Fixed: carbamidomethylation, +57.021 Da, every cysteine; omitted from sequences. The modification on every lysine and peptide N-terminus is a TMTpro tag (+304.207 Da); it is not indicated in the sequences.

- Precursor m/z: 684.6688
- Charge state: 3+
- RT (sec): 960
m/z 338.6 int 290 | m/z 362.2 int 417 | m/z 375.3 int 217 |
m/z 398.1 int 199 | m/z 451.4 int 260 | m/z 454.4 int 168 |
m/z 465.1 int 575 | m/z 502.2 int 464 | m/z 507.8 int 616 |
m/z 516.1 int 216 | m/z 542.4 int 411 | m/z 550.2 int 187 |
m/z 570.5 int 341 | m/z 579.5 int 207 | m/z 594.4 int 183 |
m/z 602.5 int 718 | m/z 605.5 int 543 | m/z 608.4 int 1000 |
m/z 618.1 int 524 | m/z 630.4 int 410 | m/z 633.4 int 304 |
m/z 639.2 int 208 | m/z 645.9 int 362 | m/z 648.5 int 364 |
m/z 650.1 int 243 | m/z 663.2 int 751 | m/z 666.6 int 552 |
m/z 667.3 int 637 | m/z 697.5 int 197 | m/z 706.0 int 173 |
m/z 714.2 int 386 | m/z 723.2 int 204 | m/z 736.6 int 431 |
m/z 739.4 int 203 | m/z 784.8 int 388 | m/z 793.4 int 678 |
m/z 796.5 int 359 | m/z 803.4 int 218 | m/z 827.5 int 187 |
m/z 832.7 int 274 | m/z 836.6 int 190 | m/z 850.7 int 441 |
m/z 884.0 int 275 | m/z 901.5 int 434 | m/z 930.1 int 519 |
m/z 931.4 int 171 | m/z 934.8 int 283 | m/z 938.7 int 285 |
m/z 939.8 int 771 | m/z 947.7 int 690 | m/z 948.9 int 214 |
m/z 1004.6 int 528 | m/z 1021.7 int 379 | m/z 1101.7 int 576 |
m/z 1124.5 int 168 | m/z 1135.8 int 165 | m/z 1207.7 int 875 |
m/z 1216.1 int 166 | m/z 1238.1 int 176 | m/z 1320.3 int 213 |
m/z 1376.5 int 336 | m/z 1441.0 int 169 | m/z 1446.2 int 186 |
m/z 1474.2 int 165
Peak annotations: y5+ = 608.4, y7+ = 736.6, y8+ = 793.4, y9+ = 850.7, y11+ = 1021.7, y12+ = 1135.8, y16++ = 739.4, b1+ = 362.2, b6+ = 803.4, b12++ = 630.4, b15++ = 723.2, b19++ = 939.8, b13-H2O++ = 650.1, b15-H2O++ = 714.2, y18++ or b16++ = 796.5
Proposed peptide: GVGGNNGGNGNGGGAFSQAR
Confidence in the match: 0.99
Chemical formula: C76[13C]7H131N29[15N]2O30 | Bond coverage: 10 of 19 | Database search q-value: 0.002 | Organism: Homo sapiens | Order not shown by the fragments: V2-G4, G10-N11, G14-A15, F16-A19

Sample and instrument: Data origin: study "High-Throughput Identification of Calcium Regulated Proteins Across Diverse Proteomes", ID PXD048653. Taxonomy: Homo sapiens. HEK293T lysate mixed with EGTA, CaCl2, MgCl2 or both, heated 42-62 °C, soluble fraction collected; reduced, alkylated, SP3 cleanup, LysC/trypsin digestion, TMTpro labelling, fractionation; Orbitrap Eclipse LC-MS/MS. The sample: strain: HEK293T; material: cell lysate, soluble fraction after heating; treatment: thermal gradient 42-62 °C (PISA). Enzymatic digestion was performed using trypsin. Instrument: Orbitrap Eclipse; fragmentation: CID. The fragment scans are low resolution (about ±0.5 m/z).